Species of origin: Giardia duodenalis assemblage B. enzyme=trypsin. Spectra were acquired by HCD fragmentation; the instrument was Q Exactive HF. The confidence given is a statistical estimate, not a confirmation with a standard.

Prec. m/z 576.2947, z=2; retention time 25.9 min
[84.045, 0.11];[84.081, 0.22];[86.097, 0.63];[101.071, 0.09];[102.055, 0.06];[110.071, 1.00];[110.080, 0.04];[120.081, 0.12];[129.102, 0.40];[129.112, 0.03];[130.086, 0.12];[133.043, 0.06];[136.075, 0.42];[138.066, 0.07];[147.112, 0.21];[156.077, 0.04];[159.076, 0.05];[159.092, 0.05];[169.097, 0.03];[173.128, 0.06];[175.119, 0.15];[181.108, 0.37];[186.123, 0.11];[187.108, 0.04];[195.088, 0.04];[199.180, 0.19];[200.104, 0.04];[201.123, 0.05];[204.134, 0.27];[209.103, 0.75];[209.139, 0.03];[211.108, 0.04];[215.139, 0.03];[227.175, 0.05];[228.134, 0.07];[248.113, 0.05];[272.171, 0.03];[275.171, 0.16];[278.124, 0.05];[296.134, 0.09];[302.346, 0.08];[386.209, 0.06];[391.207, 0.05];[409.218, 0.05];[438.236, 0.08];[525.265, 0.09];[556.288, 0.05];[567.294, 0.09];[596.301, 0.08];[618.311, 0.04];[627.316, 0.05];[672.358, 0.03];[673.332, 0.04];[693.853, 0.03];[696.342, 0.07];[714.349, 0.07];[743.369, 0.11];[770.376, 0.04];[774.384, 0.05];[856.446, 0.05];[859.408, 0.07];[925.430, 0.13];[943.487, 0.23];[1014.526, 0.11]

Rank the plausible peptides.
* HASIFASYAGK [0.99]

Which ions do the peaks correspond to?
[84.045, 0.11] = none;[84.081, 0.22] = imm K-NH3;[86.097, 0.63] = imm L/I;[101.071, 0.09] = none;[102.055, 0.06] = none;[110.071, 1.00] = imm H;[110.080, 0.04] = none;[120.081, 0.12] = imm F;[129.102, 0.40] = y1-H2O+;[129.112, 0.03] = none;[130.086, 0.12] = y1-NH3+;[133.043, 0.06] = none;[136.075, 0.42] = imm Y;[138.066, 0.07] = none;[147.112, 0.21] = y1+;[156.077, 0.04] = none;[159.076, 0.05] = int AS;[159.092, 0.05] = none;[169.097, 0.03] = none;[173.128, 0.06] = int SI-CO;[175.119, 0.15] = none;[181.108, 0.37] = a2+;[186.123, 0.11] = y2-H2O+;[187.108, 0.04] = y2-NH3+;[195.088, 0.04] = none;[199.180, 0.19] = none;[200.104, 0.04] = none;[201.123, 0.05] = int SI;[204.134, 0.27] = y2+;[209.103, 0.75] = b2+;[209.139, 0.03] = none;[211.108, 0.04] = none;[215.139, 0.03] = none;[227.175, 0.05] = none;[228.134, 0.07] = none;[248.113, 0.05] = none;[272.171, 0.03] = none;[275.171, 0.16] = y3+;[278.124, 0.05] = b3-H2O+;[296.134, 0.09] = b3+;[302.346, 0.08] = none;[386.209, 0.06] = none;[391.207, 0.05] = b4-H2O+;[409.218, 0.05] = b4+;[438.236, 0.08] = y4+;[525.265, 0.09] = y5+;[556.288, 0.05] = b5+;[567.294, 0.09] = precursor-H2O++;[596.301, 0.08] = y6+;[618.311, 0.04] = none;[627.316, 0.05] = b6+;[672.358, 0.03] = none;[673.332, 0.04] = none;[693.853, 0.03] = none;[696.342, 0.07] = b7-H2O+;[714.349, 0.07] = b7+;[743.369, 0.11] = y7+;[770.376, 0.04] = none;[774.384, 0.05] = none;[856.446, 0.05] = y8+;[859.408, 0.07] = b8-H2O+;[925.430, 0.13] = none;[943.487, 0.23] = y9+;[1014.526, 0.11] = y10+

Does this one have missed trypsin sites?
Missed cleavages: none.

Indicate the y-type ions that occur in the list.
y1, y2, y3, y4, y5, y6, y7, y8, y9 and y10.

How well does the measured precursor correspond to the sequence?
Computed m/z 576.2958, giving -2.0 ppm error.